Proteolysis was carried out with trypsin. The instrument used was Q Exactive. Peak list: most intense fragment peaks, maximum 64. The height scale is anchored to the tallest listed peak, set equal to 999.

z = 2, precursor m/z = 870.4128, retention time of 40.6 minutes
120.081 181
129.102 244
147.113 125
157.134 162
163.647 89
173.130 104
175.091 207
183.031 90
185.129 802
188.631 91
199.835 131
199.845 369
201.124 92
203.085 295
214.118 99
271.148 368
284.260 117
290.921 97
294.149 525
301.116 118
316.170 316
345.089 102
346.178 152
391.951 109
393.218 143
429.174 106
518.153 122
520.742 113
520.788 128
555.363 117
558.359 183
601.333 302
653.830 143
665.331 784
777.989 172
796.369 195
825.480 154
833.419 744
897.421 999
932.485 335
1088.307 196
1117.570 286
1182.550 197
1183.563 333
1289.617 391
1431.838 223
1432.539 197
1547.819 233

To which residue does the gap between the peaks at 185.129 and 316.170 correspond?
Gap: 131.041 | Match: methionine (M) | Residue mass: 131.040

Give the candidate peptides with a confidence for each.
IAMAGDGQVTMGNTVM[Oxidation]K 0.99

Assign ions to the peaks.
897.421 (y8), 185.129 (b2), 665.331 (y6), 833.419 (y8-CH4SO), 294.149 (y2), 1289.617 (y13-CH4SO), 932.485 (y9-CH4SO), 316.170 (b3), 601.333 (y6-CH4SO), 1117.570 (y11-CH4SO), 129.102 (y1-H2O), 796.369 (y7), 157.134 (a2), 393.218 (y3), 147.113 (y1), 301.116 (internal DGQ)

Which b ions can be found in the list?
b2 and b3.

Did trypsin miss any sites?
Missed sites: 0.